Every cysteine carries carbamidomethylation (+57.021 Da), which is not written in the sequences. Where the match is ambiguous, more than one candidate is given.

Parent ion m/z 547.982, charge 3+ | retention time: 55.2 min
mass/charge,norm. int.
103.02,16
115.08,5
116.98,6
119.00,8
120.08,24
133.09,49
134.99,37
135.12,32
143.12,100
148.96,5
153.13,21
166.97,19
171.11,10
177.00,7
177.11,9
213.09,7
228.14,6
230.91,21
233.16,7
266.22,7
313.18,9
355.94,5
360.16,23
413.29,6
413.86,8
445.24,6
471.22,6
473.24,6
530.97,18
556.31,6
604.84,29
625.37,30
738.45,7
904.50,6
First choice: GIEK[Label:13C(6)]PPFELPDFIK[Label:13C(6)]
Probability correct: 0.99
Modifications: a heavy SILAC label on K4 and a heavy SILAC label on K14
Explained intensity: 58%
Backbone bonds with an ion: 8 of 13
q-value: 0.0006
Protein match: Splicing factor 3B subunit 2 (Sf3b2, Q3UJB0)
Organism: Mus musculus
Fragment assignments: 143.12 = a2, 135.12 = y1-H2O, 625.37 = y5, 604.84 = y10^2, 120.08 = immonium F, 360.16 = int PDF, 153.13 = y1, 171.11 = b2, 313.18 = y5^2, 738.45 = y6, 213.09 = int PD, 266.22 = y2, 473.24 = int LPDF, 904.50 = b8, 556.31 = y9^2, 413.29 = y3, 471.22 = int PPFE

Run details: Sample origin: Mus musculus. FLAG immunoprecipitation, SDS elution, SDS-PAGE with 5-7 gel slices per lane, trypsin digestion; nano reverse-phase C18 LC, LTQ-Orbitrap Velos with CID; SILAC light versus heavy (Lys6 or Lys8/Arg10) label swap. Sample conditions: material: embryonic stem cells; silac mix: Tet1 FLAG IP (light) vs empty vector IP (heavy). The digesting enzyme was trypsin. Fragmentation: HCD; instrument: LTQ Orbitrap Velos.